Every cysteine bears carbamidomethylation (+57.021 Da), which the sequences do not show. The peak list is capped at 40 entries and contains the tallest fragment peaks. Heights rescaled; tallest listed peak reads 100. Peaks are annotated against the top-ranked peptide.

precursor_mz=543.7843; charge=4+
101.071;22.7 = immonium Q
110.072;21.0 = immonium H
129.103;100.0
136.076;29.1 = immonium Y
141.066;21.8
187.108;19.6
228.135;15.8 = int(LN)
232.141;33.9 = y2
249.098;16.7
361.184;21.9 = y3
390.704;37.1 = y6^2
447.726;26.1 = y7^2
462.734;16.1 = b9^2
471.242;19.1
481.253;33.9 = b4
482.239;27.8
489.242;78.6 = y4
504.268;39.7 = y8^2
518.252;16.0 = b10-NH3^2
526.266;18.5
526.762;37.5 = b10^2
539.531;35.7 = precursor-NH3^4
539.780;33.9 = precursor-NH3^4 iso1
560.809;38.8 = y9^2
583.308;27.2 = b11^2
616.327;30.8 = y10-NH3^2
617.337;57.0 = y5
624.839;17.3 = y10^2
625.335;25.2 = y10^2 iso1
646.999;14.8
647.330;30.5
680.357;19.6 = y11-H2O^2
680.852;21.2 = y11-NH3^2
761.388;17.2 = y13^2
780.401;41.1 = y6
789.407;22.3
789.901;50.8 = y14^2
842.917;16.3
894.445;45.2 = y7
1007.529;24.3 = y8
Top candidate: SKQHLGGSQ(deam)QLLNYKQEGR
Confidence in the match: likely
Next best: SKQHLGGSQQ(deam)LLNYKQEGR [long shot]; SKQ(deam)HLGGSQQLLNYKQEGR [long shot]
Protein's organism: Homo sapiens
Observed mass: 2171.108 Da

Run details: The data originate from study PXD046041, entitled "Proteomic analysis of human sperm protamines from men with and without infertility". Material from Homo sapiens was analysed. Experimental condition: material: sperm; extract: acid-extracted protamines, gel bands of protamine 1 and 2. Cleaved with trypsin. Instrument: Orbitrap Fusion Lumos.